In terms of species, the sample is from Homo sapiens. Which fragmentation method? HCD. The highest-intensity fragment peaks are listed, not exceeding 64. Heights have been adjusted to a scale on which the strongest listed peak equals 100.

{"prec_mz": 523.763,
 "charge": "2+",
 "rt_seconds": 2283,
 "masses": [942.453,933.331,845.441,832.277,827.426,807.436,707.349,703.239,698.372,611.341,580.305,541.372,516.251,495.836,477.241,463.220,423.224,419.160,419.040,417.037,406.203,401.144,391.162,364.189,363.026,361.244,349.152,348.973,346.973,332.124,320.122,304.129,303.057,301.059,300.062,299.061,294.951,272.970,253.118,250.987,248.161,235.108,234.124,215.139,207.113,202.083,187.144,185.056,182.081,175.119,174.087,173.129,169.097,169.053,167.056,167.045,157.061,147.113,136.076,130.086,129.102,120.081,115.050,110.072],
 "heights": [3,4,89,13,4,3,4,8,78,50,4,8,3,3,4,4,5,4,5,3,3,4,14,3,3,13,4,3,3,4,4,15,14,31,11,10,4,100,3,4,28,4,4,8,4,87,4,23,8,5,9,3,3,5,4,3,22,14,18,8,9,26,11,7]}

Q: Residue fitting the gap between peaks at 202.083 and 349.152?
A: With a residue mass of 147.068, phenylalanine (F) matches the gap of 147.069.

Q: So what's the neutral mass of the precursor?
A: Multiplying (m/z − 1.00728) by 2 gives a neutral mass of 1045.511 Da.

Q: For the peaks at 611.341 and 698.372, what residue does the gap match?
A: Difference 87.031, in line with serine (S) (residue mass 87.032).

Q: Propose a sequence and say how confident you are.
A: SNFSSYLTK (confidence 99%)

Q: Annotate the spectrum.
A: 845.44 -> y7, 202.08 -> b2, 698.37 -> y6, 611.34 -> y5, 248.16 -> y2, 120.08 -> imm F, 185.06 -> b2-NH3, 136.08 -> imm Y, 147.11 -> y1, 361.24 -> y3, 129.10 -> y1-H2O, 174.09 -> a2, 130.09 -> y1-NH3, 215.14 -> LT internal, 423.22 -> y7++, 349.15 -> b3, 419.16 -> b4-NH3, 187.14 -> LT-CO internal, 207.11 -> FS-CO internal, 827.43 -> y7-H2O, 235.11 -> FS internal, 332.12 -> b3-NH3, 364.19 -> SYL internal, 942.45 -> y8-NH3

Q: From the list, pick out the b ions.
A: b2 and b3.